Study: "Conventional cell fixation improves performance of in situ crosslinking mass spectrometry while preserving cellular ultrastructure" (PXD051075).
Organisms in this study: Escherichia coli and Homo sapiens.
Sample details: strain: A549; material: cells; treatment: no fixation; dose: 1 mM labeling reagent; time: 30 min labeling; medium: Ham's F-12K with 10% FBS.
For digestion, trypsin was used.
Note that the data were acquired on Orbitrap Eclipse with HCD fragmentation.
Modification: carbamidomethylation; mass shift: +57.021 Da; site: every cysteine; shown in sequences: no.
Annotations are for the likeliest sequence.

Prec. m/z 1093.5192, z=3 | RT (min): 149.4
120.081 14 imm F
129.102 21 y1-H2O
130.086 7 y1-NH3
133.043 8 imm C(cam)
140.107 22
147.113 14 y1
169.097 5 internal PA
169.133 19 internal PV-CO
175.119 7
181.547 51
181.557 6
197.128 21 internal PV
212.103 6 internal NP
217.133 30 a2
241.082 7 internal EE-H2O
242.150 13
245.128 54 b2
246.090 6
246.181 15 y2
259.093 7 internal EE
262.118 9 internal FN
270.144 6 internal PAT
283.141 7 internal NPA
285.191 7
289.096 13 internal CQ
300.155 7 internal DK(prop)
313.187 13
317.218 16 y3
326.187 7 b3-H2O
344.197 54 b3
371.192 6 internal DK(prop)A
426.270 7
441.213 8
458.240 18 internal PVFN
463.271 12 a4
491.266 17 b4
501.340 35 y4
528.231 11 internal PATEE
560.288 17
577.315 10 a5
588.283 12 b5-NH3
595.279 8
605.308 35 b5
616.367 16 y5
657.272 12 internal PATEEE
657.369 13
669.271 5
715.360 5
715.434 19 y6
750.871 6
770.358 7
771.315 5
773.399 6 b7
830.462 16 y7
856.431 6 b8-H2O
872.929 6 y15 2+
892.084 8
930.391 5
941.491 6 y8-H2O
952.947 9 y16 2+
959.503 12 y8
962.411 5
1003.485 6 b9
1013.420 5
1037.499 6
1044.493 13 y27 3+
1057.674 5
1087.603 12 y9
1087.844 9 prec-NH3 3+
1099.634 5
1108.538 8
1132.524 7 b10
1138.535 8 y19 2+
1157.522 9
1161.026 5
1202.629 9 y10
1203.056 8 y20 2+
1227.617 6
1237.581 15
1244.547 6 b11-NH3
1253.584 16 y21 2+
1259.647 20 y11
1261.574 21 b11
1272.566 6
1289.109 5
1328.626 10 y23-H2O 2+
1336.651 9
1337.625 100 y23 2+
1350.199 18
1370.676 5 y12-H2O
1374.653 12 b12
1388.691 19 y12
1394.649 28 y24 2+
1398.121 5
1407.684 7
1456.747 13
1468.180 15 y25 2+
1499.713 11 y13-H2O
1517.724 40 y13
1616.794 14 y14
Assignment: FPVFNPATEEELCQVEEGDKEDVDK(prop)AVK - 0.90
Molecular formula: C143H220N34O52S; Share of listed intensity explained: 74%; Backbone bonds with an ion: 26 of 27; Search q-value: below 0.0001; Protein's organism: Homo sapiens; Observed mass: 3277.536 Da